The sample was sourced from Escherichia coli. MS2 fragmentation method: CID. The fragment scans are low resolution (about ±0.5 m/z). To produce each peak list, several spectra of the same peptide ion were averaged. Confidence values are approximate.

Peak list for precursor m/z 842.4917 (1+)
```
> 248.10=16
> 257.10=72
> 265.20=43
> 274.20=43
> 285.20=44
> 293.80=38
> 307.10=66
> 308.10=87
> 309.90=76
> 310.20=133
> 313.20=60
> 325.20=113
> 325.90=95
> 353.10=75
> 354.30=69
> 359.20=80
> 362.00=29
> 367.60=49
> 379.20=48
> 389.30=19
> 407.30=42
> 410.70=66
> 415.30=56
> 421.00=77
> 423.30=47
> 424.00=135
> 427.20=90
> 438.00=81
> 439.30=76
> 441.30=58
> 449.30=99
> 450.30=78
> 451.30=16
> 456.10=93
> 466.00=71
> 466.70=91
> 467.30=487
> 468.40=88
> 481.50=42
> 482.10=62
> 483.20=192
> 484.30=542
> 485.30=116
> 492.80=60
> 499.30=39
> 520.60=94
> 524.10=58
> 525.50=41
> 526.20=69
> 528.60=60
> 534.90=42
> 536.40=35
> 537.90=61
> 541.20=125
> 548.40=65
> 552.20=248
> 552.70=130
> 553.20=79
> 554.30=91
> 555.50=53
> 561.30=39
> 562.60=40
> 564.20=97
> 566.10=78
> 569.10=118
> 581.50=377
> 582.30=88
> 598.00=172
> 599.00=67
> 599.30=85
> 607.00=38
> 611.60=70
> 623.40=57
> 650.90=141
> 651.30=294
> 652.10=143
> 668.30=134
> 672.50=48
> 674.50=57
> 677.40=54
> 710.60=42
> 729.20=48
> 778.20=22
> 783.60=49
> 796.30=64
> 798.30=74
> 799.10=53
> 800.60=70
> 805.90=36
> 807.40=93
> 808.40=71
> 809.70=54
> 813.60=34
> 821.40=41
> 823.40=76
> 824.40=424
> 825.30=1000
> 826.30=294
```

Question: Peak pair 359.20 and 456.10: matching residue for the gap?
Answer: A gap of 96.90 fits proline (P), residue mass 97.05.

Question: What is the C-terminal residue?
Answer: R (arginine).

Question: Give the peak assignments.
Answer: 484.30 y4, 359.20 b3, 456.10 b4, 569.10 b5, 668.30 b6, 467.30 y4-NH3, 438.00 b4-H2O, 541.20 a5, 824.40 precursor-H2O, 825.30 precursor-NH3, 468.40 y4-NH3 iso1, 485.30 y4 iso1

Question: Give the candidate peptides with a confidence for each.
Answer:
  MLNPIVR (almost certain, 98%)

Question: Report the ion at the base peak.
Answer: The ion observed at m/z 825.30 is precursor-NH3. It represents the whole peptide after loss of ammonia.

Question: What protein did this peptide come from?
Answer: Polyribonucleotide nucleotidyltransferase (pnp, P05055), residues 1 to 7.